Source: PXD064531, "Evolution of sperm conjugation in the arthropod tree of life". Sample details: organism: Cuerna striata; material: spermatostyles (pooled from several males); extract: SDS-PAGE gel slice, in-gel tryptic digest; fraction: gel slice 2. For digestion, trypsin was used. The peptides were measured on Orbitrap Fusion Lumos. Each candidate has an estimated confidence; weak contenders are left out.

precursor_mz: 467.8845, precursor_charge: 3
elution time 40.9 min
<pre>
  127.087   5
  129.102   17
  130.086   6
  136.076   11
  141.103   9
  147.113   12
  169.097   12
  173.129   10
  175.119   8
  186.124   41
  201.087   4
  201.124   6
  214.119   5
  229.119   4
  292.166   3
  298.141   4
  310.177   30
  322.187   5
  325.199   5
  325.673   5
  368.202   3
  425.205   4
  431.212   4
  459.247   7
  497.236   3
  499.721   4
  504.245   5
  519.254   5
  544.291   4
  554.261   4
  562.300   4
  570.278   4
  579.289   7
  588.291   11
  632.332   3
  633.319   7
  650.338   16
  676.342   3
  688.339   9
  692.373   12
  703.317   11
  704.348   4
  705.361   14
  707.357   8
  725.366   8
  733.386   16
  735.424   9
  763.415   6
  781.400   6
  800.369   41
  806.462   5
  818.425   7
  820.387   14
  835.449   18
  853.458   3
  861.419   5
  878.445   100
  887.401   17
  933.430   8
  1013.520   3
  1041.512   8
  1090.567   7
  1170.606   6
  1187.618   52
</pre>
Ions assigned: {"y1": 175.119, "b3-NH3": 298.141, "y2": 322.187, "y3": 459.247, "b5-H2O": 497.236, "y8-H2O^2": 499.721, "y4-H2O": 570.278, "y4": 588.291, "y5": 703.317, "y6": 800.369, "y7": 887.401}
Assignment: QSVAESPDEHFR [high, 99%]
Elemental formula: C59H88N18O22 | Theoretical neutral mass: 1400.6321 Da | Error: -0.3 ppm | Intensity explained: 17% | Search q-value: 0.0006 | Observed mass: 1400.632 Da | Residues whose order the peaks leave open: Q1-E5